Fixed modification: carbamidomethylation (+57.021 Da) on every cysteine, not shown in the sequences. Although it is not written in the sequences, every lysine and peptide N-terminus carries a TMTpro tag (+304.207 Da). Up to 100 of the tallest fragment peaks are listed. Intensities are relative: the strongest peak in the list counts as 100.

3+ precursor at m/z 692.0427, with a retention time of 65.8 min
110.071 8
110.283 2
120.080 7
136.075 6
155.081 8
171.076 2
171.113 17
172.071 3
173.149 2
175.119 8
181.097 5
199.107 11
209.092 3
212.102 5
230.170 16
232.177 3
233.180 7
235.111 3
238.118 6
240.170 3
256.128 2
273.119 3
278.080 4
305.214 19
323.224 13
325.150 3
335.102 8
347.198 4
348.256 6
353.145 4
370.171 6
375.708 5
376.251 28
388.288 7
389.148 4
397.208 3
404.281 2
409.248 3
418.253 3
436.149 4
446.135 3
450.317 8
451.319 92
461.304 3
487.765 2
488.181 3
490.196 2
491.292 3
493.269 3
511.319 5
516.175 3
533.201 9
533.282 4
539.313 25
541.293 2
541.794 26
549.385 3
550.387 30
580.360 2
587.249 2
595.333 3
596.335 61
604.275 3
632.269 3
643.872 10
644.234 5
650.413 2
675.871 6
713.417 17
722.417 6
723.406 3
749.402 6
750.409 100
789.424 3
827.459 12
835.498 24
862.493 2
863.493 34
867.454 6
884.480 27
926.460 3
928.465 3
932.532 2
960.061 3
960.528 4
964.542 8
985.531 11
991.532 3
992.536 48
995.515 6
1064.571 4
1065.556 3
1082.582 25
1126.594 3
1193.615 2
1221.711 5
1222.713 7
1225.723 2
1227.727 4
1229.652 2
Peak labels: 136.075 (Imm-Y), 155.081 (int GP), 171.113 (int GI), 172.071 (int GN), 181.097 (int PT-H2O), 199.107 (int PT), 212.102 (int GPG), 238.118 (int PTG-H2O), 256.128 (int PTG), 273.119 (int TGN), 278.080 (int NM(+31.99)), 305.214 (cleaved tag), 335.102 (int GNM(+31.99)), 348.256 (a1), 370.171 (int PTGN), 376.251 (b1), 397.208 (int PGIE), 436.149 (int TGNM(+31.99)), 451.319 (y1), 493.269 (y6++), 511.319 (a2), 533.201 (int PTGNM(+31.99)), 533.282 (y7-NH3++), 539.313 (b2), 541.794 (y7++), 550.387 (y2), 596.335 (b3), 632.269 (int PTGNM(+31.99)V), 713.417 (y3), 722.417 (a5), 750.409 (b5), 827.459 (y4), 835.498 (a6), 863.493 (b6), 867.454 (y5-NH3), 884.480 (y5), 964.542 (a7), 985.531 (y6), 992.536 (b7), 1064.571 (y7-H2O), 1065.556 (y7-NH3), 1082.582 (y7), 1193.615 (y8-H2O), 1229.652 (b10-H2O)
Best hit: AYGPGIEPTGNM(+31.99)VK
Posterior probability: 90%
Chemical formula: C79[13C]14H150N18[15N]4O28S
Theoretical neutral mass: 2073.1062 Da
Share of listed intensity explained: 76%
Bond coverage: 12 of 13
Protein match: Filamin-A (FLNA, P21333)
Residues: 286-299
Organism: Homo sapiens
Precursor neutral mass: 2073.106 Da
Order taken from the database: P4-G5

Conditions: Source organism: Homo sapiens. Proteins were subjected to digestion with trypsin. The instrument in this experiment was Orbitrap Exploris 480; ions were fragmented by HCD.